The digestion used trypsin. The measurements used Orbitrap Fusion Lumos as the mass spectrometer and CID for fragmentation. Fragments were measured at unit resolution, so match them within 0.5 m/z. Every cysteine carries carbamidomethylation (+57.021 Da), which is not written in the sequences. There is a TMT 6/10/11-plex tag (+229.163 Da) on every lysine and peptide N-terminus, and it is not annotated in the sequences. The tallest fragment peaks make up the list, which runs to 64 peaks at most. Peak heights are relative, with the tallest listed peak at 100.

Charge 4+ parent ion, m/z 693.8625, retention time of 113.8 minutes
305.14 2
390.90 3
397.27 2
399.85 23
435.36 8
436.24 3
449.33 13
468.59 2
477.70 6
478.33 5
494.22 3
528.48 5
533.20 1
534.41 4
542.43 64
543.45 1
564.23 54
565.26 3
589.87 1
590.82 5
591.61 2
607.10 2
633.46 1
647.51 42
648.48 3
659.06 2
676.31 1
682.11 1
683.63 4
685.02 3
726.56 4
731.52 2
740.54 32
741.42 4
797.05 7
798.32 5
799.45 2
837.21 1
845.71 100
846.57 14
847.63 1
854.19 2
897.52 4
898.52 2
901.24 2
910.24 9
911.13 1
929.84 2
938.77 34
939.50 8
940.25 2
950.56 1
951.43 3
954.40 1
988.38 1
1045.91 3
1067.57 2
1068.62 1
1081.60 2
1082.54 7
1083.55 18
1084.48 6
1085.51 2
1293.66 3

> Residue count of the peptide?
23 amino acid residues.

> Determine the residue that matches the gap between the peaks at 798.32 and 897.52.
Measured gap 99.20 versus residue mass 99.07: a match to valine (V).

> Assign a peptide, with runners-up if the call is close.
1. HGGTTDVGEPLWPEPLGVEHFLR, 0.99

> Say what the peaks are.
{"y14(2+)": 845.71, "b9(2+)": 542.43, "y14(3+)": 564.23, "y11(2+) or b11(2+)": 647.51, "y16(2+)": 938.77, "b12(2+) or y12(2+)": 740.54, "b6(2+)": 399.85, "b9": 1083.55, "b7(2+)": 449.33, "y15(2+)": 910.24, "y3": 435.36, "y13(2+)": 797.05, "b8(2+)": 477.70, "b9 13C": 1084.48, "b10(2+)": 590.82, "b6": 798.32, "b7": 897.52, "y9(2+)": 534.41, "y3 13C": 436.24, "b7 13C": 898.52, "b6 13C": 799.45}

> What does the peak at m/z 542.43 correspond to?
The identity of the m/z 542.43 peak is b9(2+): the first 9 residues (HGGTTDVGE), charge 2+.